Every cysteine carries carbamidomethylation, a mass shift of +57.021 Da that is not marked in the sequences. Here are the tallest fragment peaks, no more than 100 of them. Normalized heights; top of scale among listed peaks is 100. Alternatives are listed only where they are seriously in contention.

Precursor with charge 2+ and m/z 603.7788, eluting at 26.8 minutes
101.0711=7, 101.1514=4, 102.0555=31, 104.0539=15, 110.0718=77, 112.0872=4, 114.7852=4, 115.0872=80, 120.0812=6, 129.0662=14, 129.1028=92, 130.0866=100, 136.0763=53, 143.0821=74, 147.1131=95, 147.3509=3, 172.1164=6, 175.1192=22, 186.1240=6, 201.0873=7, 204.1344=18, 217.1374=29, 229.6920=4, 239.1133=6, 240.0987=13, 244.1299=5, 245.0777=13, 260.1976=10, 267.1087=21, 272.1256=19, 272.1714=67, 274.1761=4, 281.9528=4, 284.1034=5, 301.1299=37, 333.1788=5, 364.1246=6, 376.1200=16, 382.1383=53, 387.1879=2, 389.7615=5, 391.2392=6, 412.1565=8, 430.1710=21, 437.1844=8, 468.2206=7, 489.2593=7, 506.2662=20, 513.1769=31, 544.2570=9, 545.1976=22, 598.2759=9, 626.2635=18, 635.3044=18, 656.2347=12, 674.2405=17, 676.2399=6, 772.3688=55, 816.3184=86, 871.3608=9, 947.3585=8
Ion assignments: 147.1131 y1 +K; 260.1976 y2 +I; 391.2392 y3 +M; 506.2662 y4 +D; 635.3044 y5 +E; 772.3688 y6 +H; 468.2206 y7²⁺ +Y; 143.0821 b2 +AA; 272.1256 b3 +E; 816.3184 b7; 947.3585 b8 +M; 129.1028 y1-H2O; 130.0866 y1-NH3; 115.0872 a2; 244.1299 a3; 201.0873 internal AE; 239.1133 internal HE-CO; 245.0777 internal ED; 267.1087 internal HE; 301.1299 internal YH; 364.1246 internal HED-H2O; 376.1200 internal EDM; 382.1383 internal HED; 430.1710 internal EYH; 513.1769 internal HEDM; 545.1976 internal YHED; 102.0555 imm. E; 104.0539 imm. M; 110.0718 imm. H; 136.0763 imm. Y
Peptide: AAEYHEDMIK
Conf.: 99%
Precursor mass error: +3.6 ppm
Backbone bonds with an ion: 8 of 9
Observed mass: 1205.543 Da
Residues the ladder does not order: none

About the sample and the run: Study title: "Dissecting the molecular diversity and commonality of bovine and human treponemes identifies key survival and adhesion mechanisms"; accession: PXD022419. Sample conditions: material: cell pellet. Digestion protease: trypsin. Tandem mass spectra were obtained on Q Exactive.